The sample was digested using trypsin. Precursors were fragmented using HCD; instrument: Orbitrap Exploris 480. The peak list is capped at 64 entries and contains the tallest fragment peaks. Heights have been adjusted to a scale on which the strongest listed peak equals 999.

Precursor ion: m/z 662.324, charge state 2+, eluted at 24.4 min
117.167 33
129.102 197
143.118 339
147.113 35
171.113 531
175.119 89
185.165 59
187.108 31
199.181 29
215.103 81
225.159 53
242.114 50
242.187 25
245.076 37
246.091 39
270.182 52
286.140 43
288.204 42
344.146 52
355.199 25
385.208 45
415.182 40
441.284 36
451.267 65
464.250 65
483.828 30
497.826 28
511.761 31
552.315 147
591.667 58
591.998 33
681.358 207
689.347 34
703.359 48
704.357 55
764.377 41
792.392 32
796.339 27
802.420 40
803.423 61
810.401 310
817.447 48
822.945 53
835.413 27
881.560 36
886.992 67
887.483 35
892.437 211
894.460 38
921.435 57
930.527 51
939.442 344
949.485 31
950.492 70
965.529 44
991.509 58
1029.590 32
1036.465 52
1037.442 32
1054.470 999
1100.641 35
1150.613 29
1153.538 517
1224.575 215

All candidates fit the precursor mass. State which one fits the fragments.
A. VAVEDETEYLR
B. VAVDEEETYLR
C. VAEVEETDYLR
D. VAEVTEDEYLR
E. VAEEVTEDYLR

Answer: B, VAVDEEETYLR.

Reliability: firm
Peaks accounted for: y1 175.12, y2 288.20, y3 451.27, y4 552.32, y5 681.36, y6 810.40, y7 939.44, y8 1054.47, y9 1153.54, y10 1224.58, b2 171.11, b3 270.18, b4 385.21, y6-H2O 792.39, y7-H2O 921.44, y8-NH3 1037.44, a2 143.12, a3 242.19, int VD-CO 187.11, int VD 215.10, int DE 245.08, int AVD 286.14, int VDE 344.15, int AVDE 415.18